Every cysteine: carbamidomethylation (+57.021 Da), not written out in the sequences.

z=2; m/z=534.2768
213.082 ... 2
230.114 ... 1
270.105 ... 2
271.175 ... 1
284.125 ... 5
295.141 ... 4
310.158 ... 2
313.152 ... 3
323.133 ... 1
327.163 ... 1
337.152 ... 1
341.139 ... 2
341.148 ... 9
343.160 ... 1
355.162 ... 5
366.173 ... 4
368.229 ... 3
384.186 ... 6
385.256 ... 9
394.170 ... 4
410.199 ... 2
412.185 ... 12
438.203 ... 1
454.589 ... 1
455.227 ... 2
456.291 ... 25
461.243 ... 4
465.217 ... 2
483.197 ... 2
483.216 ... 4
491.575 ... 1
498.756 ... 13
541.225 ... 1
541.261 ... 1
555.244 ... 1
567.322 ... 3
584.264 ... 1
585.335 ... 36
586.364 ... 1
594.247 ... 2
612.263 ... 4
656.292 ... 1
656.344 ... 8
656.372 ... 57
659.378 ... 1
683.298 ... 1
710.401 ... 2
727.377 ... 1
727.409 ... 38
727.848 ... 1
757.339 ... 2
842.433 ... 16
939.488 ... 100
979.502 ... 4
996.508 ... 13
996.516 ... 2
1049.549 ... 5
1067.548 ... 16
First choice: AGPDAAEAPIR (0.99)
PTMs: none; Elemental formula: C45H74N14O16; Calculated mass: 1066.5407 Da; Mass error: -1.6 ppm; Intensity explained: 87%; Bond coverage: 8 of 10; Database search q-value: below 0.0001; Taxon: Caulobacter vibrioides
Assigned peaks:
- 271.175: y2-NH3
- 284.125: PDA internal
- 313.152: a4
- 323.133: b4-H2O
- 341.148: b4
- 343.160: AAEA internal
- 355.162: PDAA internal
- 368.229: y3-NH3
- 384.186: a5
- 385.256: y3
- 394.170: b5-H2O
- 412.185: b5
- 455.227: a6
- 456.291: y4
- 461.243: y9-H2O++
- 483.216: b6
- 498.756: y10++
- 555.244: PDAAEA internal
- 567.322: y5-H2O
- 584.264: a7
- 585.335: y5
- 594.247: b7-H2O
- 612.263: b7
- 656.372: y6
- 683.298: b8
- 727.409: y7
- 842.433: y8
- 939.488: y9
- 996.508: y10
- 1067.548: p

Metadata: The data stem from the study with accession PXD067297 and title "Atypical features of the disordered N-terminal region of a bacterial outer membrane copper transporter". Sample origin: Caulobacter vibrioides NA1000. The sample: strain: NA1000; medium: PYE. Cleavage enzyme: trypsin. Data were collected on timsTOF Pro.